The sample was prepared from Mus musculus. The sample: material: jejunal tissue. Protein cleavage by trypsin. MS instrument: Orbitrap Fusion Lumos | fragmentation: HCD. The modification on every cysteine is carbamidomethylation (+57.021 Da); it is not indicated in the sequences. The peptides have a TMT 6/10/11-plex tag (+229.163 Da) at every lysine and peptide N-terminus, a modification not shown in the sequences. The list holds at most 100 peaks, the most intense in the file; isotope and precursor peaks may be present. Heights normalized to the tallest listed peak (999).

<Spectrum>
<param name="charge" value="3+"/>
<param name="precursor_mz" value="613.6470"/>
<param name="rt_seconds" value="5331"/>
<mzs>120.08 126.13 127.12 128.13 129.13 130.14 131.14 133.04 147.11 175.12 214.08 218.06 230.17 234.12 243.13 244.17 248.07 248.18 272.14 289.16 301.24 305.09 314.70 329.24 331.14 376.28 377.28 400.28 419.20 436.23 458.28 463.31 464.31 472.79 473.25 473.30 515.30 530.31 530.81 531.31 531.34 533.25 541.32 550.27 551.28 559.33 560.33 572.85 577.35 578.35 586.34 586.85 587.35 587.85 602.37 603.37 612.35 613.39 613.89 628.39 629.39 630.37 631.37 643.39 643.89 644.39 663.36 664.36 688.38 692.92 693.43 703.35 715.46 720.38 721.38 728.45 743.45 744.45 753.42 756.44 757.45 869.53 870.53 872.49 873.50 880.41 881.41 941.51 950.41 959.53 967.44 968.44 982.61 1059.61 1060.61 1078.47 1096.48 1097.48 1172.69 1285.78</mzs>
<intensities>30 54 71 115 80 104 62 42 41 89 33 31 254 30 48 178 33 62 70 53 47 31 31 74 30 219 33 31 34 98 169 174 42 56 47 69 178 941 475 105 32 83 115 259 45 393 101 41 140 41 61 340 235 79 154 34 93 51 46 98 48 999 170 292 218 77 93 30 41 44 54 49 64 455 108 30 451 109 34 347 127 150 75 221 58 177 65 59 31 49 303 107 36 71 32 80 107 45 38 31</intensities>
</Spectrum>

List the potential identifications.
- VETALESCGLNFNR	very high, 99%

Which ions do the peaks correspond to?
  120.08 imm. F
  126.13 reporter
  127.12 reporter
  128.13 reporter
  129.13 reporter
  130.14 reporter
  131.14 reporter
  133.04 imm. C(cam)
  175.12 y1
  218.06 internal CG
  230.17 whole tag
  243.13 internal LE
  248.07 internal SC
  272.14 y2-NH3
  289.16 y2
  301.24 a1
  305.09 internal SCG
  329.24 b1
  331.14 internal CGL
  419.20 y3-NH3
  436.23 y3
  458.28 b2
  533.25 y4-NH3
  541.32 b3-H2O
  550.27 y4
  551.28 y4 13C
  559.33 b3
  560.33 b3 13C
  602.37 a4
  603.37 a4 13C
  630.37 b4
  631.37 b4 13C
  663.36 y5
  664.36 y5 13C
  703.35 y6-NH3
  715.46 a5
  720.38 y6
  721.38 y6 13C
  743.45 b5
  744.45 b5 13C
  872.49 b6
  873.50 b6 13C
  880.41 y7
  881.41 y7 13C
  941.51 b7-H2O
  950.41 y8-NH3
  959.53 b7
  967.44 y8
  968.44 y8 13C
  1078.47 y9-H2O
  1096.48 y9
  1097.48 y9 13C

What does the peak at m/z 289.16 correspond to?
mz=289.16; ion=y2; description=the last 2 residues (NR), charge 1+

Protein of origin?
1-phosphatidylinositol 4,5-bisphosphate phosphodiesterase beta-3 (Plcb3, P51432), residues 186 to 199.